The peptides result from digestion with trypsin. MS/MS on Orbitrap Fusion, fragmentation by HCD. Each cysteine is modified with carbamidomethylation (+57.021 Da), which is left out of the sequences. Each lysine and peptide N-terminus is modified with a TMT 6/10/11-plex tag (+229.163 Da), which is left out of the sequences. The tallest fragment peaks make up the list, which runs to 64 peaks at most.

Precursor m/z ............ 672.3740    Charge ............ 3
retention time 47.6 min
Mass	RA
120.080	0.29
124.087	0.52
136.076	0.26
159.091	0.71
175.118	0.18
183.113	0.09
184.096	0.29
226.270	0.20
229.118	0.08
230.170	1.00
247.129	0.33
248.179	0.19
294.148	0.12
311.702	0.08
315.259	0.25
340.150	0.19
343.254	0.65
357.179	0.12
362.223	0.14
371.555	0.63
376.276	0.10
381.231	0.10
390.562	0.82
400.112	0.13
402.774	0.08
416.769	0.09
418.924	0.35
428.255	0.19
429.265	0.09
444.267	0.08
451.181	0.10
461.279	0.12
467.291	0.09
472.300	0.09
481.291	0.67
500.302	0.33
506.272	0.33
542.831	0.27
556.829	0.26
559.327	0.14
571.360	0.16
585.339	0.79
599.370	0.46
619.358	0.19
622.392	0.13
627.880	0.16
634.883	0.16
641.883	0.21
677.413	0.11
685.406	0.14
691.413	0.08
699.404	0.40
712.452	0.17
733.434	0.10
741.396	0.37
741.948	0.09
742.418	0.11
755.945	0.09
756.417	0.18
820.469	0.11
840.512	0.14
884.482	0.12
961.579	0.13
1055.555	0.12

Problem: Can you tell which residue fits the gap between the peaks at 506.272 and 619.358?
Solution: They sit 113.086 apart, and that matches leucine or isoleucine (L/I) (residue mass 113.084).

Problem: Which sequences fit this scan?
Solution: AQAVLQQYQHLPSFR
P(correct): 0.99
Other possibilities: none

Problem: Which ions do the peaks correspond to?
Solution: 230.170 tag ion, 599.370 b4, 500.302 b3, 506.272 y4, 120.080 imm F, 136.076 imm Y, 619.358 y5, 175.118 y1, 756.417 y6, 712.452 b5, 840.512 b6, 884.482 y7, 429.265 b2, 472.300 a3

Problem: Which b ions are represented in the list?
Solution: b2, b3, b4, b5 and b6.

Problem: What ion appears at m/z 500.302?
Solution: At m/z 500.302 the ion is b3, which denotes the first 3 residues (AQA), charge 1+.

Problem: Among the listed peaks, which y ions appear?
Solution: y1, y4, y5, y6 and y7.

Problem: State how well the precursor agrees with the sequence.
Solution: The expected m/z is 672.3723, making the error +2.5 ppm.